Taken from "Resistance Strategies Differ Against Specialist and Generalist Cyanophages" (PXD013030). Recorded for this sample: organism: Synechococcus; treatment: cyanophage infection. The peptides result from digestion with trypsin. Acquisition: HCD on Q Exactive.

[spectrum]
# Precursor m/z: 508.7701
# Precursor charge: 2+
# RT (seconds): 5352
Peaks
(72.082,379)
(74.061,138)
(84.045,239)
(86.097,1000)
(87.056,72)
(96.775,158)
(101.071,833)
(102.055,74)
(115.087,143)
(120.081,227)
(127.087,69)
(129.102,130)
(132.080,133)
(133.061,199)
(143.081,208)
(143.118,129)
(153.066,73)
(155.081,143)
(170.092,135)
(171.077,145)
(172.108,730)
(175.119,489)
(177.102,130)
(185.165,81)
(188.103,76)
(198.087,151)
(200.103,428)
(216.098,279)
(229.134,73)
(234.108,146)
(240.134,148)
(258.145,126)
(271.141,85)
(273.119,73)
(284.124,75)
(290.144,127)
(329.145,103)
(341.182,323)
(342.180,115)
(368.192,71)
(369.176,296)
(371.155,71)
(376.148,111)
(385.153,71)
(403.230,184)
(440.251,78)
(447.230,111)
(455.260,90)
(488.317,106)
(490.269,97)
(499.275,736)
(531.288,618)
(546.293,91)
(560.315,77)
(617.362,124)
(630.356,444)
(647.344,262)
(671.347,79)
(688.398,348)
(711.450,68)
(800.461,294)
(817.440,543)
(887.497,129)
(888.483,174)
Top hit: [+57.0215]-AAEAELLSR
Conf.: moderate, 80%
Not ruled out: something unlisted, very low, 20%
Precursor neutral mass: 1015.526 Da
Labelled peaks: 86.097 = imm L/I, 101.071 = a1, 172.108 = a2, 817.440 = y7, 175.119 = y1, 200.103 = b2, 688.398 = y6, 84.045 = imm E-H2O, 888.483 = y8, 617.362 = y5, 488.317 = y4, 329.145 = b3, 102.055 = imm E